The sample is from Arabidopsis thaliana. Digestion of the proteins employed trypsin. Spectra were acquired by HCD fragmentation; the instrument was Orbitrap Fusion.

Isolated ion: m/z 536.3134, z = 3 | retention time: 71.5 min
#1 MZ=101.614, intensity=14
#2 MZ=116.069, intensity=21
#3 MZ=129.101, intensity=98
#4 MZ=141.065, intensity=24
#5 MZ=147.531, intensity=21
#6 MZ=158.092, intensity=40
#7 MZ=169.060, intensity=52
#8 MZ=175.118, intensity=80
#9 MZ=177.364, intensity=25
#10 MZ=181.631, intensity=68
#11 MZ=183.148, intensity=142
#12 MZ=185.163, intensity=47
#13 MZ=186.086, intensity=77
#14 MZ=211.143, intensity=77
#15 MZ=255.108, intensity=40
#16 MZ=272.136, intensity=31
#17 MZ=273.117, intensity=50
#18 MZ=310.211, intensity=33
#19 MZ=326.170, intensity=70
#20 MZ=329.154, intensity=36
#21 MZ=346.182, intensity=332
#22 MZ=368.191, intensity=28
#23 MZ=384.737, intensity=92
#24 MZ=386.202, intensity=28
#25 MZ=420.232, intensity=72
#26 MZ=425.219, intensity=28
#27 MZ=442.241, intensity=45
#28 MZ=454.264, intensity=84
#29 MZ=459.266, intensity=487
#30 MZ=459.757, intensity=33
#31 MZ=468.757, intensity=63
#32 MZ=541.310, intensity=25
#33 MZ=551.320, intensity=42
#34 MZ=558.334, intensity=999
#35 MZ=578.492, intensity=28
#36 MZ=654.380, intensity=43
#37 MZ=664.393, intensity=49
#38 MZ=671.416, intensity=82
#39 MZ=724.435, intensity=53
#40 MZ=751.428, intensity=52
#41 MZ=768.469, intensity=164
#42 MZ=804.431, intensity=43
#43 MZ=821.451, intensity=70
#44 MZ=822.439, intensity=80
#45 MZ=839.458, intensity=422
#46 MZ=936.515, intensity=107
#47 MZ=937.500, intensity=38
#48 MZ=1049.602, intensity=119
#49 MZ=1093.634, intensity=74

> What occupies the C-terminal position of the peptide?
Arginine [R].

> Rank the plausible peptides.
ANSIKPLDPIVLGNR (prob. 99%)

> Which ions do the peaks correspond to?
175.118 y1, 346.182 y3, 459.266 y4, 558.334 y5, 671.416 y6, 768.469 y7, 384.737 y7++, 1093.634 y10, 186.086 b2, 273.117 b3, 386.202 b4, 724.435 b7, 839.458 b8, 420.232 b8++, 936.515 b9, 468.757 b9++, 1049.602 b10, 272.136 y2-NH3, 329.154 y3-NH3, 442.241 y4-NH3, 541.310 y5-NH3, 169.060 b2-NH3, 255.108 b3-H2O, 368.191 b4-H2O, 821.451 b8-H2O, 822.439 b8-NH3, 459.757 b9-H2O++, 158.092 a2, 183.148 internal-PL-CO, 211.143 internal-PL, 310.211 internal-PIV, 326.170 internal-PLD, 454.264 internal-KPLD

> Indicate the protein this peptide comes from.
Zinc finger (C3HC4-type RING finger) family protein (IAP1, F4ICB5), residues 65 to 79 (other genes whose proteins hold it: 3).

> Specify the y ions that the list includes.
y1, y3, y4, y5, y6, y7 and y10.